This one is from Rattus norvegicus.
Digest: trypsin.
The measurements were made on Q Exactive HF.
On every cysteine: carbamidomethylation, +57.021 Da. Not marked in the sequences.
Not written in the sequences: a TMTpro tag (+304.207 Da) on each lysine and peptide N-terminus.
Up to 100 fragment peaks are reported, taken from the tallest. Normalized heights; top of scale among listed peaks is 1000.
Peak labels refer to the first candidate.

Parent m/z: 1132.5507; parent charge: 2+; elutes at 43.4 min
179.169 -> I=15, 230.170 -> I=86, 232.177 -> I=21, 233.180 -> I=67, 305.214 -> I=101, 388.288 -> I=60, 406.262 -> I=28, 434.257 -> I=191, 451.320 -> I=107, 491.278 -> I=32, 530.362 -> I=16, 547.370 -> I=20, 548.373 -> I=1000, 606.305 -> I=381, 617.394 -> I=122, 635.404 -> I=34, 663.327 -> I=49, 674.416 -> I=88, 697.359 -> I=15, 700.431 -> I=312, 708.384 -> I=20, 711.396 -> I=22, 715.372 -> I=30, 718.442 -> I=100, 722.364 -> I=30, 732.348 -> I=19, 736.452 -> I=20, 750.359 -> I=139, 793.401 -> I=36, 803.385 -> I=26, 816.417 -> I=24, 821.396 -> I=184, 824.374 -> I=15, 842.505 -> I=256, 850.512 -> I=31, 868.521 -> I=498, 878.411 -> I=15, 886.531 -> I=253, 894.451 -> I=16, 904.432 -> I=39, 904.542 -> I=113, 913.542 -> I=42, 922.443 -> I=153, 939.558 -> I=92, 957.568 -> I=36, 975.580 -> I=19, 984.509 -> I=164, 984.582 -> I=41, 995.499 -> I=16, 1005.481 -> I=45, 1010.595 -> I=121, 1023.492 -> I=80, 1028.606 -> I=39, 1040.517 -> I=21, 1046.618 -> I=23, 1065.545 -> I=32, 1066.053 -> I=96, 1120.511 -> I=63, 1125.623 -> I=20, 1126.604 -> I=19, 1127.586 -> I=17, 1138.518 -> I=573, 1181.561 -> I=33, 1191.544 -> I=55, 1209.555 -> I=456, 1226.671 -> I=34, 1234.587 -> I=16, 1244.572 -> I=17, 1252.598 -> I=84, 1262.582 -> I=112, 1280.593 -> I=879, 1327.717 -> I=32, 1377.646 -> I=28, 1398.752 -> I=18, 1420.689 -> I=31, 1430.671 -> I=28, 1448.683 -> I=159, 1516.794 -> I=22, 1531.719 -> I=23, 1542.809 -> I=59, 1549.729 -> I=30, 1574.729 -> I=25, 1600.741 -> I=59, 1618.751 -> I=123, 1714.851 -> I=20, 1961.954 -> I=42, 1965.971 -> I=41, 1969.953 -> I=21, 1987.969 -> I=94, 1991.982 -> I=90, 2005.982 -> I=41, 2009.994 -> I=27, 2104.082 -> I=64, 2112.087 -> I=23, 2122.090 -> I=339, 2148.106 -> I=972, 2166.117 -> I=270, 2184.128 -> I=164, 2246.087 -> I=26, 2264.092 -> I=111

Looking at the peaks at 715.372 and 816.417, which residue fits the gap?
For a gap of 101.045, the match is threonine (T), with residue mass 101.048.

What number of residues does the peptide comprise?
It contains 17 residues.

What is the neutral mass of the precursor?
Multiplying (m/z − 1.00728) by 2 gives a neutral mass of 2263.087 Da.

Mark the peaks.
451.320 y1 +K; 548.373 y2 +P; 715.372 y3 +S(ph); 816.417 y4 +T; 984.509 y6 +PA; 434.257 b1 +E; 491.278 b2 +G; 606.305 b3 +D; 663.327 b4 +G; 750.359 b5 +S; 821.396 b6 +A; 922.443 b7 +T; 1023.492 b8 +T; 1138.518 b9 +D; 1209.555 b10 +A; 1280.593 b11 +A; 1377.646 b12 +P; 1448.683 b13 +A; 1549.729 b14 +T; 530.362 y2-H2O; 617.394 y3-H3PO4; 697.359 y3-H2O; 718.442 y4-H3PO4; 886.531 y6-H3PO4; 957.568 y7-H3PO4; 1028.606 y8-H3PO4; 878.411 y15-H2O 2+; 732.348 b5-H2O; 803.385 b6-H2O; 904.432 b7-H2O; 1005.481 b8-H2O; 1120.511 b9-H2O; 1191.544 b10-H2O; 1262.582 b11-H2O; 1430.671 b13-H2O; 1531.719 b14-H2O; 1618.751 b15-H3PO4; 406.262 a1; 722.364 a5; 793.401 a6; 894.451 a7; 995.499 a8; 1181.561 a10; 1252.598 a11; 1420.689 a13; 2264.092 precursor; 305.214 tag ion

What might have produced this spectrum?
EGDGSATTDAAPATS(ph)PK (confidence 99%)

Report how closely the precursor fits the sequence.
The expected m/z is 1132.5506, making the error +0.1 ppm.

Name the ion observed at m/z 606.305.
At m/z 606.305 the ion is b3, which denotes the first 3 residues (EGD), charge 1+.

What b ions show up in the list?
b1, b2, b3, b4, b5, b6, b7, b8, b9, b10, b11, b12, b13 and b14.